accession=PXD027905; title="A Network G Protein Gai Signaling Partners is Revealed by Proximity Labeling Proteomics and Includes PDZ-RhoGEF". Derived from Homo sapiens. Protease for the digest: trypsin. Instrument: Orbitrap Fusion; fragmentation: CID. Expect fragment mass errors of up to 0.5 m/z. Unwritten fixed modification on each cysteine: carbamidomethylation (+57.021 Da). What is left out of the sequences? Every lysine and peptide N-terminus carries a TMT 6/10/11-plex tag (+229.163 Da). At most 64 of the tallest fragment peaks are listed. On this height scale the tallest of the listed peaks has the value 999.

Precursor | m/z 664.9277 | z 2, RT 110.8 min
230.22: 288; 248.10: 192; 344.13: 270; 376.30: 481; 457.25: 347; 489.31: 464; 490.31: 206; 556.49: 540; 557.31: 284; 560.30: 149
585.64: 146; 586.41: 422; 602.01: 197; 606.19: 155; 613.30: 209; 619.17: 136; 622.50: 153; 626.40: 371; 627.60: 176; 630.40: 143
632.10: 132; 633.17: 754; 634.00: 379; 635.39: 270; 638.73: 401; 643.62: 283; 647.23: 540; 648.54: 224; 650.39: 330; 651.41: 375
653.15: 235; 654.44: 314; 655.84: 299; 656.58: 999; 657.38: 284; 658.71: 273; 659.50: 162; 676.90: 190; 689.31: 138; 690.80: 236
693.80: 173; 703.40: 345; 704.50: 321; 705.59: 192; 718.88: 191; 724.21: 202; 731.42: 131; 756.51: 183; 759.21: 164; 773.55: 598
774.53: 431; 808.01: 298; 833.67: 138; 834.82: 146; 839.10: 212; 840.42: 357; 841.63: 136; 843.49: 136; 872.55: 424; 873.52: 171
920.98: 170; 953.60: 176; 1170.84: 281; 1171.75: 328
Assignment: NLVFHLK (high, 99%)
Mods: only the fixed ones
Calculated mass: 1327.8382 Da
Cleavages seen: 6 of 6
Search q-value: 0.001
Protein's organism: Homo sapiens
Measured neutral mass: 1327.841 Da
Ions assigned:
230.22: 288 = ?; 248.10: 192 = ?; 344.13: 270 = b1; 376.30: 481 = y1; 457.25: 347 = b2; 489.31: 464 = y2; 490.31: 206 = y2 M+1; 556.49: 540 = b3; 557.31: 284 = ?; 560.30: 149 = ?
585.64: 146 = ?; 586.41: 422 = ?; 602.01: 197 = ?; 606.19: 155 = ?; 613.30: 209 = ?; 619.17: 136 = ?; 622.50: 153 = ?; 626.40: 371 = y3; 627.60: 176 = y3 M+1; 630.40: 143 = ?
632.10: 132 = ?; 633.17: 754 = ?; 634.00: 379 = ?; 635.39: 270 = ?; 638.73: 401 = ?; 643.62: 283 = ?; 647.23: 540 = ?; 648.54: 224 = ?; 650.39: 330 = ?; 651.41: 375 = ?
653.15: 235 = ?; 654.44: 314 = ?; 655.84: 299 = precursor-H2O++; 656.58: 999 = ?; 657.38: 284 = ?; 658.71: 273 = ?; 659.50: 162 = ?; 676.90: 190 = ?; 689.31: 138 = ?; 690.80: 236 = ?
693.80: 173 = ?; 703.40: 345 = b4; 704.50: 321 = ?; 705.59: 192 = ?; 718.88: 191 = ?; 724.21: 202 = ?; 731.42: 131 = ?; 756.51: 183 = ?; 759.21: 164 = ?; 773.55: 598 = y4
774.53: 431 = ?; 808.01: 298 = ?; 833.67: 138 = ?; 834.82: 146 = ?; 839.10: 212 = ?; 840.42: 357 = b5; 841.63: 136 = ?; 843.49: 136 = ?; 872.55: 424 = y5; 873.52: 171 = y5 M+1
920.98: 170 = ?; 953.60: 176 = b6; 1170.84: 281 = ?; 1171.75: 328 = ?